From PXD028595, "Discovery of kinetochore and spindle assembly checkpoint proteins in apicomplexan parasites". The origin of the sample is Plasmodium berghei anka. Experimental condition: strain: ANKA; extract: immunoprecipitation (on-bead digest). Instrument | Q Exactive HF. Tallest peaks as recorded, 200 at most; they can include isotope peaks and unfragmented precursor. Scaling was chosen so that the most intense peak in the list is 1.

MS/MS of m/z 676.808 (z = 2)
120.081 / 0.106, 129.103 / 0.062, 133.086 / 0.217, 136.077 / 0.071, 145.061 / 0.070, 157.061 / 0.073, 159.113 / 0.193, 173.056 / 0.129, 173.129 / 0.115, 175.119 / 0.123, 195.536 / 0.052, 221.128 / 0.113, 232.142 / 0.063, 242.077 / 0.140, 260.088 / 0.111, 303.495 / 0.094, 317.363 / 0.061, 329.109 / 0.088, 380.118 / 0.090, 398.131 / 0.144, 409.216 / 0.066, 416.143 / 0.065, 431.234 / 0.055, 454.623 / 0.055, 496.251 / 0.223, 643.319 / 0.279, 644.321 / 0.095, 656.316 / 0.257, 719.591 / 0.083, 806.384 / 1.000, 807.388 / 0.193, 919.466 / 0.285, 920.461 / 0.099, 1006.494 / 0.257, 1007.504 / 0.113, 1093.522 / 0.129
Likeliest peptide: N[Deamidated]GSSSIYFSSFR
Reliability: 99%
Not ruled out: none
Mods: deamidation on N1; Calculated monoisotopic mass: 1351.6044 Da; Matched intensity: 68%; Bond coverage: 9 of 11; Stretches of unproven order: N1-G2, S10-F11
Fragment assignments: 175.119 y1 +R; 409.216 y3 +SF; 496.251 y4 +S; 643.319 y5 +F; 806.384 y6 +Y; 919.466 y7 +I; 1006.494 y8 +S; 1093.522 y9 +S; 173.056 b2 +N[Deamidated]G; 260.088 b3 +S; 242.077 b3-H2O; 329.109 b4-H2O; 416.143 b5-H2O; 145.061 a2; 120.081 imm. F; 136.077 imm. Y; 644.321 y5 13C; 807.388 y6 13C; 920.461 y7 13C; 1007.504 y8 13C